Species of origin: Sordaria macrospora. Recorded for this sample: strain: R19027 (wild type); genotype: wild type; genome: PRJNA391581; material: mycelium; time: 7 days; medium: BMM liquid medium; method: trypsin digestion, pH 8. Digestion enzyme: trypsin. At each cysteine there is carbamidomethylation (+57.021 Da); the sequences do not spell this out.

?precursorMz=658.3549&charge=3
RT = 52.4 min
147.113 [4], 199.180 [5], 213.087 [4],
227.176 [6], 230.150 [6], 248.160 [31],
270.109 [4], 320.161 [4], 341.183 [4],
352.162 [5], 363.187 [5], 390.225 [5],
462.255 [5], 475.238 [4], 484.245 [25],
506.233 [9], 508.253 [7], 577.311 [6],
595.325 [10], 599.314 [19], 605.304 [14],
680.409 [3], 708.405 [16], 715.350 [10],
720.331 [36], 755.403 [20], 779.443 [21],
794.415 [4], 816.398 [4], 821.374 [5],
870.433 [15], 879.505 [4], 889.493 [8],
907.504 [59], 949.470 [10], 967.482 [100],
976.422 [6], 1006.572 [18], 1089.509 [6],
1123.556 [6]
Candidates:
1) KTFAFIAAGVPDGVHVDTK, 99%
Elemental formula: C91H141N23O26
Error: +0.5 ppm
Backbone bonds with an ion: 13 of 18
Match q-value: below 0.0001
Source protein: SMP-30/Gluconolactonase/LRE-like region domain-containing protein (SMACR_06848, A0A8S8ZPJ0)
Position in protein: 321-339
Taxon: Sordaria macrospora
Neutral mass: 1972.043 Da
Order not shown by the fragments: K1-T2, F3-F5, A8-G9, G13-V14
Labelled peaks:
y1+	147.11
int. PD	213.09
b2+	230.15
y2+	248.16
int. PDG	270.11
int. TFA	320.16
y6-NH3++	341.18
int. HVD	352.16
y3+	363.19
b7++	390.23
y4+	462.26
y9-H2O++	475.24
y9++	484.25
int. PDGVH	506.23
b5-H2O+	577.31
b5+	595.33
y5+	599.31
int. PDGVHV	605.30
a6+	680.41
b6+	708.41
y7+	755.40
b7+	779.44
y8+	870.43
a9+	879.51
b9-H2O+	889.49
b9+	907.50
y9-H2O+	949.47
y9+	967.48
b10+	1006.57